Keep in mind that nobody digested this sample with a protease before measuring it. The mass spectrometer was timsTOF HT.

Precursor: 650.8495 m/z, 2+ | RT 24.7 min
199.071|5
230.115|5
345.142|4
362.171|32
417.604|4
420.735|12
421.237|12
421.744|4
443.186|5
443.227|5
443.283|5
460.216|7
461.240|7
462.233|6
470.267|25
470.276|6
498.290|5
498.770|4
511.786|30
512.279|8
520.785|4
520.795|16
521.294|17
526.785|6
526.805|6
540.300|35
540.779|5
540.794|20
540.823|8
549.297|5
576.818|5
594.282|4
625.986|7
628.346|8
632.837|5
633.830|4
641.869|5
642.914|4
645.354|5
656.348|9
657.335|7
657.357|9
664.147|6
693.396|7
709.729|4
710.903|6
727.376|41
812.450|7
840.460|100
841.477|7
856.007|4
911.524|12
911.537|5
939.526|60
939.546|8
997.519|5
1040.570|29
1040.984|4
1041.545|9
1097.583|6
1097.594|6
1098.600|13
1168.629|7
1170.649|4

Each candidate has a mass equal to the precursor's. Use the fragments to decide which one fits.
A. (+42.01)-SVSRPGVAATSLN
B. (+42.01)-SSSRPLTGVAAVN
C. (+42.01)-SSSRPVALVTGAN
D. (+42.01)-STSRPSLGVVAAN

C. Matches (b and y ions) = 1 for A, 3 for B, 16 for C and 3 for D.

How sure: 0.99
Annotated peaks:
b(2)-18 199.071
internal-TGA 230.115
y(4)-17 345.142
y(4) 362.171
b(8)^2 420.735
b(8)^2 M+1 421.237
b(4)-17 443.186
y(5)-18 443.227
b(4) 460.216
y(5) 461.240
b(9)^2 470.267
b(10)-18^2 511.786
b(10)-17^2 512.279
b(10)^2 520.795
b(10)^2 M+1 521.294
b(11)-18^2 540.300
b(11)-17^2 540.794
b(11)^2 549.297
a(6) 628.346
y(7) 645.354
b(6) 656.348
b(7) 727.376
b(8) 840.460
y(9) 841.477
a(9) 911.537
b(9) 939.526
b(10) 1040.570
b(11) 1097.594
b(12) 1168.629